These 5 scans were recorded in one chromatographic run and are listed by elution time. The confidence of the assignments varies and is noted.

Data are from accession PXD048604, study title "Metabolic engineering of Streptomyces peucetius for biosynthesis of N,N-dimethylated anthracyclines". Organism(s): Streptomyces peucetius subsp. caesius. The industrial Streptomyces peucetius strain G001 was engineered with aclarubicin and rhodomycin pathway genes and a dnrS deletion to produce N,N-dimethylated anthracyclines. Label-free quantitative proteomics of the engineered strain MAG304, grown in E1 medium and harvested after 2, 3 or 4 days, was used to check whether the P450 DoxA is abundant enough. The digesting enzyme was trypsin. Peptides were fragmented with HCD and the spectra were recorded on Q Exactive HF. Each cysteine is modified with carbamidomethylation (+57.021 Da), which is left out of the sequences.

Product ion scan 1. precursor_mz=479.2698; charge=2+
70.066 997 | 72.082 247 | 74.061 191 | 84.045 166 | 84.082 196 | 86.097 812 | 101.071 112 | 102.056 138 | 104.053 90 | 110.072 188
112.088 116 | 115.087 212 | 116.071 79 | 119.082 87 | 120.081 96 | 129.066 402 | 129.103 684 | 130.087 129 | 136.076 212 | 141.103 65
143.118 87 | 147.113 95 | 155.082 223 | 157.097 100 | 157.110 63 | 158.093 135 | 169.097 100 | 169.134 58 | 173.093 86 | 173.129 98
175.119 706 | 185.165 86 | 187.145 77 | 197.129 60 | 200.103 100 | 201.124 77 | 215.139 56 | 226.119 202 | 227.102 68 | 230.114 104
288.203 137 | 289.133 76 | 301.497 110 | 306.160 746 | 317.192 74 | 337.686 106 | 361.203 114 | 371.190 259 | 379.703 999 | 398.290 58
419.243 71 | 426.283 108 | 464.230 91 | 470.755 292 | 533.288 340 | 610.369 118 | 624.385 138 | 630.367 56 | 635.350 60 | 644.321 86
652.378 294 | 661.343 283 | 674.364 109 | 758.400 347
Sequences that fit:
#1 RVAVPEMR: 45%
Interpreted peaks: 70.066 (immonium P) | 306.160 (y2) | 175.119 (y1) | 652.378 (b6) | 470.755 (prec-17(2+)) | 72.082 (immonium V) | 84.045 (immonium E-18) | 624.385 (a6) | 102.056 (immonium E) | 158.093 (y1-17) | 112.088 (immonium R-17) | 426.283 (b4) | 104.053 (immonium M) | 289.133 (y2-17) | 157.110 (y1-18) | 635.350 (b6-17) | 398.290 (a4)

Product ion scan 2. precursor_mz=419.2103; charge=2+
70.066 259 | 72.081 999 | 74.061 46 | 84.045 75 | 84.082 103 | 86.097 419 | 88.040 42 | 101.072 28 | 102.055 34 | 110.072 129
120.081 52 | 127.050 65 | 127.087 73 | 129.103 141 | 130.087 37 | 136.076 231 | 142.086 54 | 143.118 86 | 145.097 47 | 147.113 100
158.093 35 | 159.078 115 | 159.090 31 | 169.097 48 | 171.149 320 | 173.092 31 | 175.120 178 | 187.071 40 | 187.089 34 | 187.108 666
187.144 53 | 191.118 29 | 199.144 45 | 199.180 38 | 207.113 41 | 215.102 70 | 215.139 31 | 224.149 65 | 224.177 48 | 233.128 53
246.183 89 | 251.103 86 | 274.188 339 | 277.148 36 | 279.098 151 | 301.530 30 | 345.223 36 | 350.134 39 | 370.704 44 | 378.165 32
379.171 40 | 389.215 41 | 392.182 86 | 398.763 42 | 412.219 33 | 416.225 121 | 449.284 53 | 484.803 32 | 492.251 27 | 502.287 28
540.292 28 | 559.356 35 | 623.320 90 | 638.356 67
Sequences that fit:
#1 DVSFDVR: 30%
Interpreted peaks: 72.081 (immonium V) | 187.108 (a2) | 274.188 (y2) | 175.120 (y1) | 623.320 (y5) | 215.102 (b2) | 120.081 (immonium F) | 88.040 (a1) | 389.215 (y3) | 350.134 (int SFD) | 158.093 (y1-17)

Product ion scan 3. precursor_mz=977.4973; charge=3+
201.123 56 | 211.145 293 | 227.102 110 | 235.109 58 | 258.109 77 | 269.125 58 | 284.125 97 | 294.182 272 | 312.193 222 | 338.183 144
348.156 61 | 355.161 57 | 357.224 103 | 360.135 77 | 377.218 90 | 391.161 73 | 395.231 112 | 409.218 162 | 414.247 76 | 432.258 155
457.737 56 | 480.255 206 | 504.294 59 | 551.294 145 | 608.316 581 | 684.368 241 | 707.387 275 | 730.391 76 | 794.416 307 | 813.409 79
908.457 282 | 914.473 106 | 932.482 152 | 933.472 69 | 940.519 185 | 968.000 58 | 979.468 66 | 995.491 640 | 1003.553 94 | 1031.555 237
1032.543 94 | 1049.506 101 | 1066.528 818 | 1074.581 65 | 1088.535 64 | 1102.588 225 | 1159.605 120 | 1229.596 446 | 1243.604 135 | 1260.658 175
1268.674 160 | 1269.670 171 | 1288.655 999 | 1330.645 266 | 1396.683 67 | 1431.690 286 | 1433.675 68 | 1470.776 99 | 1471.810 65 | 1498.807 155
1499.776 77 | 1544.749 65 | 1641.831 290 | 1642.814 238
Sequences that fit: no confident match

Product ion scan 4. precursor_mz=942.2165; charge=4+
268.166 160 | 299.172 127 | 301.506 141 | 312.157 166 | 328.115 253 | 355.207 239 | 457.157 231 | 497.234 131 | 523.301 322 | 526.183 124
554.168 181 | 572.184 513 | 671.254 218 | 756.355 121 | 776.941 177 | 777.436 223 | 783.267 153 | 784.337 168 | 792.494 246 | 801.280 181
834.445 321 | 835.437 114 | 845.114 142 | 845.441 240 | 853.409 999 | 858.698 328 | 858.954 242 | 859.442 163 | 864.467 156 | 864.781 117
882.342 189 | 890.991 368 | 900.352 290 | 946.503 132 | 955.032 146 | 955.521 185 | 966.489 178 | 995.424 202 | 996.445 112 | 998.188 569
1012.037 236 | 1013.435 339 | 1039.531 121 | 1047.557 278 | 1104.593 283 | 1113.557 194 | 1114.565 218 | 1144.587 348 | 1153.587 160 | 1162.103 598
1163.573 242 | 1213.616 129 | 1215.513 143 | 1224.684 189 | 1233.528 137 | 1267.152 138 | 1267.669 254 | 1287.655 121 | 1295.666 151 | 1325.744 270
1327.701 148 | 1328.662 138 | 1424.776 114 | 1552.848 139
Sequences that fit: no confident match

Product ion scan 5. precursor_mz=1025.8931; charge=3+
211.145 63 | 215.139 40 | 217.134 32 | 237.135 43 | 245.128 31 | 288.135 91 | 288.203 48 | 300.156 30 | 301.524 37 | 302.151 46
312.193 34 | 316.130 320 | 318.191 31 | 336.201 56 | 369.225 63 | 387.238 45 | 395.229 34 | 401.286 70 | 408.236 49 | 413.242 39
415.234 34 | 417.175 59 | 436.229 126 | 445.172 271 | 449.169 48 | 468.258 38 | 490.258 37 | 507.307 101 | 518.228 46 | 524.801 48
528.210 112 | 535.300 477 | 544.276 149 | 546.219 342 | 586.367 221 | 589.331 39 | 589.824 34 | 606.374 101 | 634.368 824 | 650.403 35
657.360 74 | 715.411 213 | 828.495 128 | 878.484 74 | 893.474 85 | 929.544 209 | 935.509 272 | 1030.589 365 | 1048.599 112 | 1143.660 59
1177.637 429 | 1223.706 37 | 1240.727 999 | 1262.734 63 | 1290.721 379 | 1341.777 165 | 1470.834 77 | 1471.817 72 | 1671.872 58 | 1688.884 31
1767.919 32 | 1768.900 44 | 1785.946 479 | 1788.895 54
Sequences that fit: no peptide assigned